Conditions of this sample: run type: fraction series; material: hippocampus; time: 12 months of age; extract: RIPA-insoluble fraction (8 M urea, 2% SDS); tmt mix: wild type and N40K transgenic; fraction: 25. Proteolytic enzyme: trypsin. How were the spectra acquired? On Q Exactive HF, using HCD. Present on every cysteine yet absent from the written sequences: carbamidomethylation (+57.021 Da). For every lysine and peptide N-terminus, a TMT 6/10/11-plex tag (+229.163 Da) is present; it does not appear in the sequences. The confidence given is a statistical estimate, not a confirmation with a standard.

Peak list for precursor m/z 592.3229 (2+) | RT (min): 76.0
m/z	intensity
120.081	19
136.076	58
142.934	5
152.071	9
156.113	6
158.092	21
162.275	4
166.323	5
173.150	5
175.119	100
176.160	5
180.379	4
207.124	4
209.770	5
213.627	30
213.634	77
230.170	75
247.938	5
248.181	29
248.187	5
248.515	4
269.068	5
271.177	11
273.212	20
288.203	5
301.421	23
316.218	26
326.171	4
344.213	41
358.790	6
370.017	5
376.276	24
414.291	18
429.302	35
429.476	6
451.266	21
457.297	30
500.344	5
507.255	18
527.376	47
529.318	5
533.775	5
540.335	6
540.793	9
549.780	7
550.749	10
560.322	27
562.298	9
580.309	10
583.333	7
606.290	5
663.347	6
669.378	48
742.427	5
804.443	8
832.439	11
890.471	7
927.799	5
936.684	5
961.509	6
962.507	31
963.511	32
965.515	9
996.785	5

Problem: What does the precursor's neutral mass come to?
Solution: 1182.631 Da, calculated as (m/z − 1.00728) × 2.

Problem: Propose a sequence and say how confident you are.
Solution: NIM(ox)EYLR (very high, 99%)

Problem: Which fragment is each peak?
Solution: 136.076: immonium Y | 158.092: y1-17 | 175.119: y1 | 230.170: whole tag | 271.177: y2-17 | 288.203: y2 | 316.218: a1 | 344.213: b1 | 429.302: a2 | 451.266: y3 | 457.297: b2 | 540.335: b3-64 | 560.322: prec-64^2 | 562.298: y4-18 | 580.309: y4 | 663.347: y5-64 | 669.378: b4-64 | 832.439: b5-64

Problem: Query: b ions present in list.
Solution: b1 and b2.

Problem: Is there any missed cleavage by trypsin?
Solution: No missed cleavages.